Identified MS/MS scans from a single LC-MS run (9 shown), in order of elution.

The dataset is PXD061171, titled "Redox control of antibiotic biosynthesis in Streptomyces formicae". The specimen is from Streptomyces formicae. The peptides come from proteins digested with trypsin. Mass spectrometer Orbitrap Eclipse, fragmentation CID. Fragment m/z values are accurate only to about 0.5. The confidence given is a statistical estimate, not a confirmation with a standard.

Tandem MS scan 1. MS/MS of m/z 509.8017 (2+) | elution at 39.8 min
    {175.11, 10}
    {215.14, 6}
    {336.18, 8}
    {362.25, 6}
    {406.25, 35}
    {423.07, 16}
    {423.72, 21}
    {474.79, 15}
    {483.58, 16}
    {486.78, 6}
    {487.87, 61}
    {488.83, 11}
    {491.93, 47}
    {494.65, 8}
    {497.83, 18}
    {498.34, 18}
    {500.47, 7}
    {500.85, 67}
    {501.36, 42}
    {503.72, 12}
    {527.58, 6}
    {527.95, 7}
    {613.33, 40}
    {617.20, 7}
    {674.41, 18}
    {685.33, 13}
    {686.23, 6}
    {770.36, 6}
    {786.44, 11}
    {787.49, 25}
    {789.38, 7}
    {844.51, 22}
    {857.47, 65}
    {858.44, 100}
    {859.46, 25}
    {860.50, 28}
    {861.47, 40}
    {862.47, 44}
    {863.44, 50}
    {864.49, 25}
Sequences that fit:
1) [TMTpro]-TPNGIGR	0.99
Formula: C37[13C]7H76N12[15N]2O13
Precursor neutral mass: 1017.589 Da
Labelled peaks:
mz,ion
175.11,y1
215.14,y2-NH3
406.25,b1
498.34,y5-H2O
500.85,prec-H2O++
613.33,y6
674.41,b4
770.36,b5-NH3
787.49,b5
844.51,b6

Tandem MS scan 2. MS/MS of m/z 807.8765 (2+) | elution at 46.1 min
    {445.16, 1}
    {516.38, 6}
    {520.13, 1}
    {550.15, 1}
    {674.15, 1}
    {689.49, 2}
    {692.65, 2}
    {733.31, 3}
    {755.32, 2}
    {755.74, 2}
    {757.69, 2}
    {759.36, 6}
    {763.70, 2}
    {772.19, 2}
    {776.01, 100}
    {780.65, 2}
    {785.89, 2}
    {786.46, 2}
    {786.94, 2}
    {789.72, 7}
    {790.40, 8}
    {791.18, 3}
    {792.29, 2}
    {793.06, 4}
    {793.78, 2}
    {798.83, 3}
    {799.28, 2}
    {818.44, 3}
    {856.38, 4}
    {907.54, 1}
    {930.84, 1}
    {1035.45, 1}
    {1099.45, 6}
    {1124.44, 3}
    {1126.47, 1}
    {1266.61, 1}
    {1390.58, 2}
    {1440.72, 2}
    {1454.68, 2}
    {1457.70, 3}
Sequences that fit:
1) [TMTpro]-C[Carbamidomethyl]M[Oxidation]EDQDLVER	0.90
Formula: C58[13C]7H108N16[15N]2O25S2
Precursor neutral mass: 1613.738 Da
Labelled peaks:
mz,ion
516.38,y4
759.36,y6
798.83,prec-H2O++
856.38,b4
1099.45,b6

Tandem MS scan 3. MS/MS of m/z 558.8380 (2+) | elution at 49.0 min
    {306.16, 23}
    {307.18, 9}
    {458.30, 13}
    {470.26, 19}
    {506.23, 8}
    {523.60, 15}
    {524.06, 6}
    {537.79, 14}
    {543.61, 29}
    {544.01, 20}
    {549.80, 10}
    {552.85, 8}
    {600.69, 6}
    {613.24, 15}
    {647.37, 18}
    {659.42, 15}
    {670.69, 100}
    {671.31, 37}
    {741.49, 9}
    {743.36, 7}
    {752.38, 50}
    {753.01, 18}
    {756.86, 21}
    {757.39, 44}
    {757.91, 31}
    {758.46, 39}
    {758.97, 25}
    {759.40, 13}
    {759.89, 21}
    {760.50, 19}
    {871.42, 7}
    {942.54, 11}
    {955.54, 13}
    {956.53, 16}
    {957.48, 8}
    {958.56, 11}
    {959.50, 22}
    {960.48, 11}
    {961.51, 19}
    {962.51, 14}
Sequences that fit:
1) [TMTpro]-AGPEVIAR	0.90
Formula: C43[13C]7H86N12[15N]2O14
Precursor neutral mass: 1115.661 Da
Labelled peaks:
mz,ion
458.30,y4
549.80,prec-H2O++
659.42,b4
741.49,y7
871.42,b6
942.54,b7

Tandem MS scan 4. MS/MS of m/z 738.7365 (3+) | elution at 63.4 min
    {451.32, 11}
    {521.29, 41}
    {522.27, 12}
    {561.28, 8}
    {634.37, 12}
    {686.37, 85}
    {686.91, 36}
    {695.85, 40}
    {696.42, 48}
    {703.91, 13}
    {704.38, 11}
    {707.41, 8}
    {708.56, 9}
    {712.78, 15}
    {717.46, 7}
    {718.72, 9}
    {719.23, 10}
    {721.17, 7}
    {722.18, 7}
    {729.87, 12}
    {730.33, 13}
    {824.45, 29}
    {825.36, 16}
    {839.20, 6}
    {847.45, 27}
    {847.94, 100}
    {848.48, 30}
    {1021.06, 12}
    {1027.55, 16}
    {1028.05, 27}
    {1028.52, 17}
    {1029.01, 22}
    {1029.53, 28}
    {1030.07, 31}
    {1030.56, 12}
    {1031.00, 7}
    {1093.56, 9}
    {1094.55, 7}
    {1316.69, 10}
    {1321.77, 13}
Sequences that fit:
1) [TMTpro]-TDIPSFRPGDTVNVHVR	0.90
Formula: C91[13C]7H157N27[15N]2O29
Precursor neutral mass: 2213.188 Da
Labelled peaks:
mz,ion
521.29,b2
522.27,b2 isotope
561.28,b7++
634.37,b3
686.91,b10-H2O++
695.85,b10++
824.45,y7
825.36,y7 isotope
847.94,y15++
1093.56,y10
1094.55,y10 isotope

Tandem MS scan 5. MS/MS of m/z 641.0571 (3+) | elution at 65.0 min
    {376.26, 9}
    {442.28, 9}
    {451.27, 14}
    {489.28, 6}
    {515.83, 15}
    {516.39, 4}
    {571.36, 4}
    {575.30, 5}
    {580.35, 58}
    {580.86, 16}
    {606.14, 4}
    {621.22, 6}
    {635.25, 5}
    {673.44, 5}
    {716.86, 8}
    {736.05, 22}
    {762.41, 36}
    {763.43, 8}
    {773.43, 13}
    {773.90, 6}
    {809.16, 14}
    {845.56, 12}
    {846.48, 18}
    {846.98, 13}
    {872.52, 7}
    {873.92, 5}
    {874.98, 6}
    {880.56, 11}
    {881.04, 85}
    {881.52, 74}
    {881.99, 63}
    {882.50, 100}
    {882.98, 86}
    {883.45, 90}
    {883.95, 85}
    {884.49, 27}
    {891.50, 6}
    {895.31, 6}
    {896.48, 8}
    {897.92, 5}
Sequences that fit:
1) [TMTpro]-ALSADEFK[TMTpro]K[TMTpro]	0.99
Formula: C69[13C]21H148N14[15N]6O24
Precursor neutral mass: 1920.149 Da
Labelled peaks:
mz,ion
376.26,b1
442.28,y2++
451.27,y1
489.28,b2
515.83,y3++
571.36,y4-H2O++
580.35,y4++
673.44,y6++
716.86,y7++
736.05,b8++
762.41,b5
763.43,b5 isotope
773.43,y8++
891.50,b6

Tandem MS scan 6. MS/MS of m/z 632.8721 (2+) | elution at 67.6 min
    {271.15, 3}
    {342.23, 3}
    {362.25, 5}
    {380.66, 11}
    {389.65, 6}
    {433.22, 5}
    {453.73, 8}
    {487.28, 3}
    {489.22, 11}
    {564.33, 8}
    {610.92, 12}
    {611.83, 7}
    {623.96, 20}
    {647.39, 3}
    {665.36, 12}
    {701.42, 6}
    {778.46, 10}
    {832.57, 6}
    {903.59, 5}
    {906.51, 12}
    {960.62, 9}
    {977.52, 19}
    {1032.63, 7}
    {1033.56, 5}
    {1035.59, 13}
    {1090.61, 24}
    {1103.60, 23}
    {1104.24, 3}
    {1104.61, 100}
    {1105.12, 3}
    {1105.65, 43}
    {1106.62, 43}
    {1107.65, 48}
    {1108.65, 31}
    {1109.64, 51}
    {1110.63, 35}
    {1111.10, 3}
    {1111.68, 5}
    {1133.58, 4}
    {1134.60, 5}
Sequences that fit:
1) [TMTpro]-GAMTLQALR	0.99
Formula: C48[13C]7H98N14[15N]2O15S
Precursor neutral mass: 1263.730 Da
Labelled peaks:
mz,ion
271.15,y2-NH3
362.25,b1
433.22,b2
487.28,y4
564.33,b3
623.96,prec-H2O++
647.39,b4-H2O
665.36,b4
701.42,y6
778.46,b5
832.57,y7
903.59,y8
906.51,b6
960.62,b7-NH3
977.52,b7
1090.61,b8

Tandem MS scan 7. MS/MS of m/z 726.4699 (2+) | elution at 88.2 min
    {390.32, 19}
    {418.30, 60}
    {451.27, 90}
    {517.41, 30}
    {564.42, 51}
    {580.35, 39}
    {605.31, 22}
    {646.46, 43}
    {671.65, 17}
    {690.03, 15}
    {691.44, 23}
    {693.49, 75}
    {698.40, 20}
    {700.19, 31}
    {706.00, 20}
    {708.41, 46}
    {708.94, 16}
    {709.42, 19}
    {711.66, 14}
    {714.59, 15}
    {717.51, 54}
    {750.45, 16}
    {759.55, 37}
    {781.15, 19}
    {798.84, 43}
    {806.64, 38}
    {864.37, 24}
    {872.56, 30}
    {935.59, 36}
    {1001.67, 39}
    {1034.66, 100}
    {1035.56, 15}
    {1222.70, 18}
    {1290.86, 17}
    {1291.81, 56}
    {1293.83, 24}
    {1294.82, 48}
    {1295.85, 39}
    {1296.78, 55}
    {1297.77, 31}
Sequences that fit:
1) [TMTpro]-IVEILEK[TMTpro]	0.98
Formula: C55[13C]14H120N10[15N]4O18
Precursor neutral mass: 1450.925 Da
Labelled peaks:
mz,ion
390.32,a1
418.30,b1
451.27,y1
517.41,b2
580.35,y2
646.46,b3
693.49,y3
717.51,prec-H2O++
759.55,b4
806.64,y4
872.56,b5
935.59,y5
1001.67,b6
1034.66,y6
1035.56,y6 isotope

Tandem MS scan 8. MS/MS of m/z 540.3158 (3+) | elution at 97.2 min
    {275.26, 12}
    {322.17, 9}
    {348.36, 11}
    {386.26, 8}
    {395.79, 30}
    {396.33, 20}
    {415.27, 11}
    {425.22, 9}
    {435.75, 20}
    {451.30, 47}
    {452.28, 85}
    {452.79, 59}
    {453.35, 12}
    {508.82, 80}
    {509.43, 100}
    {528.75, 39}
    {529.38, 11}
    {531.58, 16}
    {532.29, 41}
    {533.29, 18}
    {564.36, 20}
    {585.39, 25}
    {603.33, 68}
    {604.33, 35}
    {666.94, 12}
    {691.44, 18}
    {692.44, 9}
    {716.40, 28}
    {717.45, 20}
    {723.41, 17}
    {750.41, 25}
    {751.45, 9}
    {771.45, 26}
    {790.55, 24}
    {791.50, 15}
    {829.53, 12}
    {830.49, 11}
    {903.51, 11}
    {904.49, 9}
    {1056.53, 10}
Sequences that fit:
1) [TMTpro]-GDTLVLLADELR	0.90
Formula: C65[13C]7H124N16[15N]2O23
Precursor neutral mass: 1617.926 Da
Labelled peaks:
mz,ion
395.79,b5++
415.27,y7++
452.28,b6++
508.82,b7++
532.29,y4
533.29,y4 isotope
585.39,y5-H2O
603.33,y5
604.33,y5 isotope
691.44,b4
692.44,b4 isotope
716.40,y6
723.41,b11++
790.55,b5
791.50,b5 isotope
829.53,y7
903.51,b6

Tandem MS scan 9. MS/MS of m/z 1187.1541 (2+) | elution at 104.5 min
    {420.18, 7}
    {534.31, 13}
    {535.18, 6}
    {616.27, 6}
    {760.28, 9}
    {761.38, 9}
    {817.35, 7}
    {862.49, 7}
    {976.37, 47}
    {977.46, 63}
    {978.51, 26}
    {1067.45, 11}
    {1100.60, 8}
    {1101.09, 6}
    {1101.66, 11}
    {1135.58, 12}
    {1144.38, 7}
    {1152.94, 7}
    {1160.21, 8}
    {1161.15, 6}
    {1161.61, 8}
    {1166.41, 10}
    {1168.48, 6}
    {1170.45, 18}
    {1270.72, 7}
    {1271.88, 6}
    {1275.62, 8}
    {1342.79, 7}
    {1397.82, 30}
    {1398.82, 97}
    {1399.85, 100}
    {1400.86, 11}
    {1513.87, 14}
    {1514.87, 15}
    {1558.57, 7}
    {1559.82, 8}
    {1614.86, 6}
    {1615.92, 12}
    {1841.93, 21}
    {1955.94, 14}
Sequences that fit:
1) [TMTpro]-DNPETDGAGIGLLSLITQVR	0.90
Formula: C96[13C]7H174N26[15N]2O35
Precursor neutral mass: 2372.294 Da
Labelled peaks:
mz,ion
420.18,b1
534.31,b2
535.18,b2 isotope
616.27,y5
760.28,b4
976.37,b6
977.46,y19++
1144.38,b9-NH3
1161.61,b9
1397.82,y14